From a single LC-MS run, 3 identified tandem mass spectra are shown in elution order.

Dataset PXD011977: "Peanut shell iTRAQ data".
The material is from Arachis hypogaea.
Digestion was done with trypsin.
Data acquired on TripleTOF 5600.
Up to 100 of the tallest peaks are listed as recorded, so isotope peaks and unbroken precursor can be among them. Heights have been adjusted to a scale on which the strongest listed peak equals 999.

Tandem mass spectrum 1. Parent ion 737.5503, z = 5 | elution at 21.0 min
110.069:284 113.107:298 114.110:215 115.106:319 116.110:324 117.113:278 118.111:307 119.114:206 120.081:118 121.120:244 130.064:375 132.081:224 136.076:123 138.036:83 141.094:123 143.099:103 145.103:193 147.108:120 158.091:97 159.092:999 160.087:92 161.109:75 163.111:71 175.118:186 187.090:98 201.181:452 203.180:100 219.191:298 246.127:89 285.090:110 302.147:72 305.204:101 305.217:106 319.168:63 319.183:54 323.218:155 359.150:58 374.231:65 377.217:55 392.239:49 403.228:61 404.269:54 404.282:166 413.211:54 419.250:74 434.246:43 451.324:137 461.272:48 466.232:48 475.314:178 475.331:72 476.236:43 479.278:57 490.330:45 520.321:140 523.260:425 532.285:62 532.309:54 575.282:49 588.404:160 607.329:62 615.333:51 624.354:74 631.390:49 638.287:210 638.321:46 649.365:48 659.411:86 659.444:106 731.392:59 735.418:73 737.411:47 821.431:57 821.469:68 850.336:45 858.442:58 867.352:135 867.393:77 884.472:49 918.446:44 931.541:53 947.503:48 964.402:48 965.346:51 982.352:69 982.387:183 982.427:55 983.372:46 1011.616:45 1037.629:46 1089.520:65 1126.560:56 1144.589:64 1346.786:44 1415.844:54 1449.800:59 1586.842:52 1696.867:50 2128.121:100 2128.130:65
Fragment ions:
175.118 → y1
319.168 → y3
160.087 → y3^2
466.232 → y4
523.260 → y5
638.287 → y6
867.352 → y8
982.387 → y9
392.239 → b1
479.278 → b2
607.329 → b4
520.321 → b5^2
2128.130 → b19
158.091 → y1-NH3
302.147 → y3-NH3
850.336 → y8-NH3
965.346 → y9-NH3
461.272 → b2-H2O
532.309 → b3-H2O
1415.844 → b9-H2O
532.285 → internal PPLSH
110.069 → immonium H
159.092 → immonium W
113.107 → reporter ion
114.110 → reporter ion
115.106 → reporter ion
116.110 → reporter ion
117.113 → reporter ion
118.111 → reporter ion
119.114 → reporter ion
121.120 → reporter ion
Putative IDs:
1. (+304.21)-SSAGK(+304.21)PPLSHTGGGGGGGGWDSWDNDDGFGSR (0.90)
Mods: an iTRAQ 8-plex tag on the N-terminus and an iTRAQ 8-plex tag on K5 | Elemental formula: C143[13C]14H231N47[15N]2O54 | Precursor error: -2.6 ppm

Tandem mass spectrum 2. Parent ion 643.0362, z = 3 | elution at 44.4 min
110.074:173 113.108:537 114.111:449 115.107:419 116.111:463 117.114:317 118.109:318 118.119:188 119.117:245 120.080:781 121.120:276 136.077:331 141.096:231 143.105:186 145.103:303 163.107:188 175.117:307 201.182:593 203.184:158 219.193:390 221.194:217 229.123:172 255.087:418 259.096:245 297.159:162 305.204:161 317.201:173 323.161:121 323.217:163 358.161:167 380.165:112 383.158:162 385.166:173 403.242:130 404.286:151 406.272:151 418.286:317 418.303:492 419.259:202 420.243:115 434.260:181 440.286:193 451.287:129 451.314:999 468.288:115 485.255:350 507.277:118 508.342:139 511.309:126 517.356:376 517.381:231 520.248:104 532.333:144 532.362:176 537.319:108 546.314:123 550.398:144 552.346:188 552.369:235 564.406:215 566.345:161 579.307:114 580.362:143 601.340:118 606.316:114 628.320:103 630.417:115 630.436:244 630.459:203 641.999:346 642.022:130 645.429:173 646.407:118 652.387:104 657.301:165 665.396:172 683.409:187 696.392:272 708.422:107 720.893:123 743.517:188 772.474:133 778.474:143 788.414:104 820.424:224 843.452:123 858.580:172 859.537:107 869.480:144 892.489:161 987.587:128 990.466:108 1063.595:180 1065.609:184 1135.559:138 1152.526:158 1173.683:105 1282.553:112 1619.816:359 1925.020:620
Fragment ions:
451.314 → y1
552.369 → y2
683.409 → y3
869.480 → y5
418.303 → b1
517.356 → b2
630.459 → b3
858.580 → b5
987.587 → b6
1173.683 → b8
665.396 → y3-H2O
113.108 → reporter ion
114.111 → reporter ion
115.107 → reporter ion
116.111 → reporter ion
117.114 → reporter ion
118.109 → reporter ion
118.119 → reporter ion
119.117 → reporter ion
121.120 → reporter ion
Putative IDs:
1. (+304.21)-LVLLDEADAMTK(+304.21) (0.95)
Mods: an iTRAQ 8-plex tag on the N-terminus and an iTRAQ 8-plex tag on K12 | Elemental formula: C71[13C]14H147N19[15N]2O26S | Precursor error: -4.6 ppm

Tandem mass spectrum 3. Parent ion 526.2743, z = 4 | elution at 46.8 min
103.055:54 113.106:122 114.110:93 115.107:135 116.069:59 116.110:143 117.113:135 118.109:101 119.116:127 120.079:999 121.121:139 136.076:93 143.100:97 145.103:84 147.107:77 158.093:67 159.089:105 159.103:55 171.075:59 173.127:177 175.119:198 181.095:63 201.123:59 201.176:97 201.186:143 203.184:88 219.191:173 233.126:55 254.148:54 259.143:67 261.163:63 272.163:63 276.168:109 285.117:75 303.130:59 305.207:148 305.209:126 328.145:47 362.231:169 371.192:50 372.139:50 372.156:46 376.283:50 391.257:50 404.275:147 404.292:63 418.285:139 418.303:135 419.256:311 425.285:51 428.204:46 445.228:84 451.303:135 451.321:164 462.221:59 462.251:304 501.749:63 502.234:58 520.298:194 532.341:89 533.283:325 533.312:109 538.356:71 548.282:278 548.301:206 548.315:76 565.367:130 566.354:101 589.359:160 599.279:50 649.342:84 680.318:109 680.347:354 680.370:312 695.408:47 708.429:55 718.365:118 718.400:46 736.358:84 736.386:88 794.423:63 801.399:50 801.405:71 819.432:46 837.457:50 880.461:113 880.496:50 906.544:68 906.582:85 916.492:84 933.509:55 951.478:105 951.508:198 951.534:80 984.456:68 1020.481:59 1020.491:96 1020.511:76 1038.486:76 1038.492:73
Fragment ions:
175.119 → y1
276.168 → y2
462.251 → y3
533.283 → y4
680.347 → y5
880.461 → y7
951.508 → y8
362.231 → b1
419.256 → b2
548.301 → b3
649.342 → b4
736.386 → b5
951.478 → b7
1038.492 → b8
158.093 → y1-NH3
259.143 → y2-NH3
445.228 → y3-NH3
933.509 → y8-H2O
718.365 → b5-H2O
1020.491 → b8-H2O
391.257 → a2
520.298 → a3
285.117 → internal STN-H2O
303.130 → internal STN
159.089 → immonium W
113.106 → reporter ion
114.110 → reporter ion
115.107 → reporter ion
116.110 → reporter ion
117.113 → reporter ion
118.109 → reporter ion
119.116 → reporter ion
121.121 → reporter ion
Putative IDs:
1. (+304.21)-GGETSTNSIASIFAWTR (0.99)
Mods: an iTRAQ 8-plex tag on the N-terminus | Elemental formula: C85[13C]7H144N25[15N]O30 | Precursor error: -3.1 ppm | Protein match: Isocitrate dehydrogenase [NADP] (Ahy_A07g032256, A0A444YCA5) | Organism: Arachis hypogaea